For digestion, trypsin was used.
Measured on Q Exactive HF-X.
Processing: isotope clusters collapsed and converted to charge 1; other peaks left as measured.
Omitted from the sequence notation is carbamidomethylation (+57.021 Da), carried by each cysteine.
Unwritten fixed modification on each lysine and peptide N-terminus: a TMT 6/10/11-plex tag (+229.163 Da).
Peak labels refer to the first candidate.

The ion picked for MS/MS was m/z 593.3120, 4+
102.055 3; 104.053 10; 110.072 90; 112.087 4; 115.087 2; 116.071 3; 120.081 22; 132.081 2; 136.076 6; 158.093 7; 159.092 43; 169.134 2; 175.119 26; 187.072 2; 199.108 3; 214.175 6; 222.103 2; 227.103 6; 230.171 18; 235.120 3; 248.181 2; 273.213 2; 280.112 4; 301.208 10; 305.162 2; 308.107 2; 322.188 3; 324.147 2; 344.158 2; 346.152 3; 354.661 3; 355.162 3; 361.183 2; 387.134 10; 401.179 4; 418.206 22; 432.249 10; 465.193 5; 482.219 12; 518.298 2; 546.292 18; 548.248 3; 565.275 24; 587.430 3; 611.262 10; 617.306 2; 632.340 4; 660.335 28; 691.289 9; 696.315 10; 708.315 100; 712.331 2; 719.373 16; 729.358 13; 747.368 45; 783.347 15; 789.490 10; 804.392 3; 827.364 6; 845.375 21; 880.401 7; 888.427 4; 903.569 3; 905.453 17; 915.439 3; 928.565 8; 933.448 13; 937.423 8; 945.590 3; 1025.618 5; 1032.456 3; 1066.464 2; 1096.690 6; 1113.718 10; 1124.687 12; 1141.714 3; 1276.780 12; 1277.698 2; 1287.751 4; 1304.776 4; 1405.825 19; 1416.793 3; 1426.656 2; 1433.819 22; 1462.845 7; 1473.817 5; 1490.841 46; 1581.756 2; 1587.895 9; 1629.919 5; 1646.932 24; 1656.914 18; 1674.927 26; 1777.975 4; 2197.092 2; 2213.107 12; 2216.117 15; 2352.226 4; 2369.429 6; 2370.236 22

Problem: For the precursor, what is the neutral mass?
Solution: M = (m/z − 1.00728) × 4 = 2369.219 Da.

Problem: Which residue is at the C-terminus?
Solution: Arginine (R)

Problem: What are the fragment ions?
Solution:
y1+ +R: 175.119
y3+ +GE: 361.183
y4+ +G: 418.206
y5+ +F: 565.275
y6+ +M: 696.315
y7+ +S: 783.347
y8+ +P: 880.401
y9+ +G: 937.423
y10+ +E: 1066.464
y14+: 1581.756
b1+ +K: 587.430
b3+ +SD: 789.490
b4+ +R: 945.590
b6+ +PV: 1141.714
b7+ +Y: 1304.776
b8+ +E: 1433.819
b9+ +G: 1490.841
b10+ +P: 1587.895
b11+ +S: 1674.927
y1-NH3+: 158.093
y3-NH3+: 344.158
y4-NH3+: 401.179
y5-NH3+: 548.248
b4-NH3+: 928.565
b5-NH3+: 1025.618
b6-NH3+: 1124.687
b7-NH3+: 1287.751
b8-NH3+: 1416.793
b9-NH3+: 1473.817
b11-H2O+: 1656.914
a6+: 1113.718
a7+: 1276.780
a8+: 1405.825
a9+: 1462.845
a11+: 1646.932
prec+: 2370.236
imm. E: 102.055
imm. M: 104.053
imm. R-NH3: 112.087
imm. F: 120.081
imm. Y: 136.076
tag ion: 230.171

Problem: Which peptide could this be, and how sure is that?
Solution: KSDRPVYEGPSMFGGER (prob. 0.99)